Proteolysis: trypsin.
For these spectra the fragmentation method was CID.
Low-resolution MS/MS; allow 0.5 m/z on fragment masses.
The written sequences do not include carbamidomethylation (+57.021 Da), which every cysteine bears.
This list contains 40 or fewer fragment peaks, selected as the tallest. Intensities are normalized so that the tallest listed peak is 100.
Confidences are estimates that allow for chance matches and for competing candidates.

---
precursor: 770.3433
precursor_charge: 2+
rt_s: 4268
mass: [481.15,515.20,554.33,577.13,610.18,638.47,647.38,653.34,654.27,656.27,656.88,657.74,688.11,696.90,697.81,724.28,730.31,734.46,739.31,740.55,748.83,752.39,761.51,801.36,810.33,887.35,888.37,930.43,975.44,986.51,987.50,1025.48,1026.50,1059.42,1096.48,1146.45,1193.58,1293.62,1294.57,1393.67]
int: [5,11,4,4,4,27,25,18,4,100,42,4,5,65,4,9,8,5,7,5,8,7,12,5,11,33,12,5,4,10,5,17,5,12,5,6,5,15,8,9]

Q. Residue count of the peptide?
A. It has 14 residues.

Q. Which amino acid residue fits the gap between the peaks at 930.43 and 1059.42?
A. The gap comes to 128.99. The residue that fits is glutamate (E), residue mass 129.04.

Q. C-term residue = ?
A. The residue is glutamate (E).

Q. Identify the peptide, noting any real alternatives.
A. SQDLASQAEESFVE
Conf.: high, 99%

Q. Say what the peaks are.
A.
mz,ion
481.15,y(4)
515.20,b(5)
610.18,y(5)
730.31,b(7)
739.31,y(6)
761.51,parent-18^2
801.36,b(8)
810.33,y(7)
930.43,b(9)
1025.48,y(9)
1026.50,y(9) 13C
1059.42,b(10)
1096.48,y(10)
1146.45,b(11)
1293.62,b(12)
1294.57,b(12) 13C

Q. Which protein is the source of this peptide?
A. Small ribosomal subunit protein uS2 (rpsB, P0A7V2), residues 226 to 239.

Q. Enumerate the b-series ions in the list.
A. b5, b7, b8, b9, b10, b11 and b12.